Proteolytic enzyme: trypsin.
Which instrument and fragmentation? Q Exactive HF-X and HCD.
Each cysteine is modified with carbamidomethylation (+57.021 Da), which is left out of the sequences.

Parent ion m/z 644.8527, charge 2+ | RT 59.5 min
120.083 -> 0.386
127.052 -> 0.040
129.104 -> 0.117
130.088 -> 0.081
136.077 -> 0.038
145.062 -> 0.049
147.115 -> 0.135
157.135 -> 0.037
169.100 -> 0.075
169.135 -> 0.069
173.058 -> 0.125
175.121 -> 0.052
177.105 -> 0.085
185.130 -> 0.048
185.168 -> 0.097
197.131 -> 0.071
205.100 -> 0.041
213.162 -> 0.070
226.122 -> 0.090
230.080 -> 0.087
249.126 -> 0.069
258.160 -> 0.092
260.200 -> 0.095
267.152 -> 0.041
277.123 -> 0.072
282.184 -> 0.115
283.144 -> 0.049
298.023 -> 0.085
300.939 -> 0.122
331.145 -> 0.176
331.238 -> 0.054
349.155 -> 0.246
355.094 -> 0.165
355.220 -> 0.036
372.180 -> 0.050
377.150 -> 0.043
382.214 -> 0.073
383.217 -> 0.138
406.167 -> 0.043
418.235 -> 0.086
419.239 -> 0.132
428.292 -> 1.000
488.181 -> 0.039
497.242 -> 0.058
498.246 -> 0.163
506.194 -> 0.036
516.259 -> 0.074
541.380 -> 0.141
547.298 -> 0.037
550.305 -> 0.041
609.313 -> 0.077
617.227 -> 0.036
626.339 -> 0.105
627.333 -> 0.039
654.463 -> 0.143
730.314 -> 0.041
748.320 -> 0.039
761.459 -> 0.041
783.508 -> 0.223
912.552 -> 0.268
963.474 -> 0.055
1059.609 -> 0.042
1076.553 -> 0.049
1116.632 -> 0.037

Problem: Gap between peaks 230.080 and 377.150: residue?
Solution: Measured gap 147.070 versus residue mass 147.068: a match to phenylalanine (F).

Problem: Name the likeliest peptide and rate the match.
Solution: GN[Deamidated]GFEELIPALK
Confidence: 0.98
Close rivals: nothing close

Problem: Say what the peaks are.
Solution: Imm-F (120.08); y1-H2O (129.10); y1-NH3 (130.09); a2 (145.06); y1 (147.12); int(AL-CO) (157.14); int(PA) (169.10); b2 (173.06); int(GF-CO) (177.11); int(AL) (185.13); int(GF) (205.10); b3 (230.08); int(FE-CO) (249.13); y2 (260.20); int(FE) (277.12); int(IPA) (282.18); y3 (331.24); a4 (349.16); int(EEL) (372.18); b4 (377.15); int(FEE) (406.17); y4 (428.29); b5-H2O (488.18); b5 (506.19); y5 (541.38); b6-H2O (617.23); y6 (654.46); b7-H2O (730.31); b7 (748.32); y7 (783.51); y8 (912.55)